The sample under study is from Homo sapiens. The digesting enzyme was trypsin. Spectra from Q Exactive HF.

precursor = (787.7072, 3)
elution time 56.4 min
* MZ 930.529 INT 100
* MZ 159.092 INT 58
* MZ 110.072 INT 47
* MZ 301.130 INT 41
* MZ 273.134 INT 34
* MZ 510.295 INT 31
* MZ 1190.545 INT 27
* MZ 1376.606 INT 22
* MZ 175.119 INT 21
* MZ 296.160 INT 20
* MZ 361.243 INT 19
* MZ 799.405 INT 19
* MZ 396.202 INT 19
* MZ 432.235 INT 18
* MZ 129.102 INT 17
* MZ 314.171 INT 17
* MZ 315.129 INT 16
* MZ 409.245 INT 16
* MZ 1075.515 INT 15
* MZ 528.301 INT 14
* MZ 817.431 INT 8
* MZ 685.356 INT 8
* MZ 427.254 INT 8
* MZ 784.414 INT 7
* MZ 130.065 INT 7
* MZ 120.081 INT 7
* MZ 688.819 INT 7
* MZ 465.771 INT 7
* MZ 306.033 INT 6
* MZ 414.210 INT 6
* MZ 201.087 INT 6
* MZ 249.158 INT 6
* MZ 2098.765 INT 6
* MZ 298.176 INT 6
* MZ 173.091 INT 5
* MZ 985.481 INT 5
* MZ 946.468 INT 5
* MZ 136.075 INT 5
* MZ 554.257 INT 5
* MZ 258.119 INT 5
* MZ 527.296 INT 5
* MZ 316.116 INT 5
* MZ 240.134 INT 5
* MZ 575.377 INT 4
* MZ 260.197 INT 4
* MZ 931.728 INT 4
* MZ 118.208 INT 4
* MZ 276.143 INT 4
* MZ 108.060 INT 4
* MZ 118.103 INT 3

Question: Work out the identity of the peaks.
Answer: 159.092 -> imm W | 110.072 -> imm H | 301.130 -> b2 | 273.134 -> a2 | 1190.545 -> y9 | 1376.606 -> y10 | 175.119 -> y1 | 799.405 -> b7 | 396.202 -> b3-H2O | 432.235 -> y3 | 1075.515 -> y8 | 817.431 -> y6 | 688.819 -> y10++ | 414.210 -> b3 | 985.481 -> b8 | 946.468 -> y7 | 136.075 -> imm Y | 527.296 -> b4

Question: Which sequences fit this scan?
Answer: HYLLSQGWWDEEQEKAWR - high

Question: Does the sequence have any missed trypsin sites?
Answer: Cleavage did not occur after K15; the total is 1.